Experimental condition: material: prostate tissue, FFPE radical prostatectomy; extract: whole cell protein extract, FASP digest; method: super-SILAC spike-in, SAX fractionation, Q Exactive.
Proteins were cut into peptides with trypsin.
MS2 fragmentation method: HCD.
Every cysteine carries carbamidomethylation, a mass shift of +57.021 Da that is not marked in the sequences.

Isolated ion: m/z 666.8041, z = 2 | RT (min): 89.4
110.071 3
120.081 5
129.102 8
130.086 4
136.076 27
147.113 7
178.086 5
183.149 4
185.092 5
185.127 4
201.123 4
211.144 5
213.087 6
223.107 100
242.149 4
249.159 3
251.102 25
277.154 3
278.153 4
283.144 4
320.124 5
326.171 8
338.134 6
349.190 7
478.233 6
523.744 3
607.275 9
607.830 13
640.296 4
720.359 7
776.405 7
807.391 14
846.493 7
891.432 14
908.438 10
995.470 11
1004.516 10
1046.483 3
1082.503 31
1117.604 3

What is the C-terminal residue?
Lysine [K].

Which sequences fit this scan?
SYSSTSIEEAMK
Probability correct: 99%

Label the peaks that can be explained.
a2 223.107, y10 1082.503, imm. Y 136.076, b2 251.102, y7 807.391, y9 995.470, y8 908.438, y5 607.275, y1-H2O 129.102, y1 147.113, y6 720.359, y3 349.190, y4 478.233, b3 338.134, b3-H2O 320.124, y2 278.153, internal SI 201.123, y1-NH3 130.086

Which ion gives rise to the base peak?
At m/z 223.107 the ion is a2, which denotes the first 2 residues (SY), charge 1+, minus CO.

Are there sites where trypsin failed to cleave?
No.

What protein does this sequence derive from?
RalBP1-associated Eps domain-containing protein 2 (REPS2, Q8NFH8), residues 461 to 472.

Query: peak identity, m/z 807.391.
m/z 807.391 is identified as y7, representing the last 7 residues (SIEEAMK), charge 1+.